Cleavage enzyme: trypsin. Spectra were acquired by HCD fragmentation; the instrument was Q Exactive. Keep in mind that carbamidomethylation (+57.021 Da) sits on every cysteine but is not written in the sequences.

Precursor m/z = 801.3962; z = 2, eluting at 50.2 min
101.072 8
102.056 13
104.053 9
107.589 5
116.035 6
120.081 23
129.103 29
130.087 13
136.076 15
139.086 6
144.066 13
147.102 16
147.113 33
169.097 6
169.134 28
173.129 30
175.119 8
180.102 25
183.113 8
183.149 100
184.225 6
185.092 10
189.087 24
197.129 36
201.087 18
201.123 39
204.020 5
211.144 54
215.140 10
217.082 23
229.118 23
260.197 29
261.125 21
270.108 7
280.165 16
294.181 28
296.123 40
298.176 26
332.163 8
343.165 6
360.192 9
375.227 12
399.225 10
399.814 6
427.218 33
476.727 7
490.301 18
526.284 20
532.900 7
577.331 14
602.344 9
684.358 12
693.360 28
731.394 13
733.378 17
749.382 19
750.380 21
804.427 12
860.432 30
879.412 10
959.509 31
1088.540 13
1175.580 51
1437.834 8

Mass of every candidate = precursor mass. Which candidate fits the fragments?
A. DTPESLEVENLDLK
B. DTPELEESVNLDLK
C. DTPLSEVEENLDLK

Result: C, DTPLSEVEENLDLK. For the b and y ions, the match counts are 8 for A, 6 for B and 11 for C.

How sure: 99%
Matched peaks:
- y1, 147.11
- y2, 260.20
- y3, 375.23
- y6, 731.39
- y7, 860.43
- y8, 959.51
- y9, 1088.54
- y10, 1175.58
- y12 2+, 693.36
- b2, 217.08
- b4, 427.22
- y1-H2O, 129.10
- y1-NH3, 130.09
- y12-H2O 2+, 684.36
- b3-H2O, 296.12
- a2, 189.09
- a4, 399.23
- internal PLS-H2O, 280.17
- internal PLS, 298.18
- internal PLSEV, 526.28
- imm E, 102.06